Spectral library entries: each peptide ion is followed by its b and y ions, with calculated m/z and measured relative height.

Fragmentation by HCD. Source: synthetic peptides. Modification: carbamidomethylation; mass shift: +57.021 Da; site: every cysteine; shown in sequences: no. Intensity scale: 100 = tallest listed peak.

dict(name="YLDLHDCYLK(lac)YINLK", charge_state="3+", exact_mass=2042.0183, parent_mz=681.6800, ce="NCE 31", peaks=[(147.113, 82, "y1"), (244.166, 7, "y4++"), (260.197, 37, "y2"), (277.155, 50, "b2"), (325.697, 6, "y5++"), (374.240, 98, "y3"), (392.182, 20, "b3"), (425.755, 19, "y6++"), (482.297, 13, "y7++"), (487.324, 68, "y4"), (505.266, 3, "b4"), (642.325, 11, "b5"), (650.387, 100, "y5"), (757.352, 23, "b6"), (850.503, 87, "y6"), (892.422, 7, "b13++"), (963.587, 24, "y7"), (1126.651, 14, "y8"), (1401.708, 5, "y10")])

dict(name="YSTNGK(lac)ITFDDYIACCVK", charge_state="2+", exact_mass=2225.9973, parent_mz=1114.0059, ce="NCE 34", peaks=[(147.113, 77, "y1"), (251.103, 63, "b2"), (1028.454, 100, "y8"), (1084.531, 64, "b9"), (1143.481, 79, "y9")])

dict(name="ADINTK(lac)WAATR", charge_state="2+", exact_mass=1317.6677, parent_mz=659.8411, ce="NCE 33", peaks=[(175.119, 41, "y1"), (187.071, 14, "b2"), (276.167, 20, "y2"), (300.155, 9, "b3"), (347.204, 31, "y3"), (402.722, 3, "y6++"), (414.198, 4, "b4"), (418.241, 43, "y4"), (453.246, 4, "y7++"), (510.267, 4, "y8++"), (515.246, 7, "b5"), (604.320, 100, "y5"), (715.362, 3, "b6"), (804.436, 50, "y6"), (905.484, 65, "y7"), (972.479, 2, "b8"), (1019.527, 80, "y8"), (1132.611, 6, "y9")])

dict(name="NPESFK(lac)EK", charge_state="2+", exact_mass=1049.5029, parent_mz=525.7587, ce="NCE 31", peaks=[(147.113, 45, "y1"), (212.103, 22, "b2"), (276.155, 24, "y2"), (341.146, 21, "b3"), (428.178, 3, "b4"), (468.737, 100, "y7++"), (476.271, 75, "y3"), (623.340, 34, "y4"), (710.372, 96, "y5"), (839.415, 46, "y6"), (936.467, 12, "y7")])